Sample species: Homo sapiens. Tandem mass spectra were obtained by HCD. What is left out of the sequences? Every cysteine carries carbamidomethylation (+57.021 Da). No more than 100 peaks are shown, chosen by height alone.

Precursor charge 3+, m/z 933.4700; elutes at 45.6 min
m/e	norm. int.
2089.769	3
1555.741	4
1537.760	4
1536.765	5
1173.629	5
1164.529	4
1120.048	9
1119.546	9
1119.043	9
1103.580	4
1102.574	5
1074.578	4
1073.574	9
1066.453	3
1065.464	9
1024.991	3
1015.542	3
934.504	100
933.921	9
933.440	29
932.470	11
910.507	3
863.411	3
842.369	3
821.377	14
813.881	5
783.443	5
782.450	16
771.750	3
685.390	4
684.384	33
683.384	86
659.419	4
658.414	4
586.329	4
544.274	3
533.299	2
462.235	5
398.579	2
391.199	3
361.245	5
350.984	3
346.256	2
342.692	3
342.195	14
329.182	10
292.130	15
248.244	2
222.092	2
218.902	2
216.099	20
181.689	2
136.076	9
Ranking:
  GIYQVPTGHGTQEQEVYQVPPSVQR as its M+1 isotope	85%
Modifications: none
Molecular formula: C123H189N35O40
Calculated mass: 2796.3831 Da
Explained intensity: 44%
Neutral mass: 2797.388 Da (M+1 peak)
Stretches of unproven order: G1-Q4, P6-V16, P21-R25
Matched peaks:
136.08: immonium Y
292.13: int YQ
342.20: y6++
391.20: int YQV
462.24: b4
544.27: b5-NH3
586.33: y5
683.38: y6
684.38: y6 isotope
685.39: y6 2nd isotope
782.45: y7
910.51: y8
1073.57: y9
1074.58: y9 isotope
1119.04: y20++
1119.55: y20++ isotope
1120.05: y20++ 2nd isotope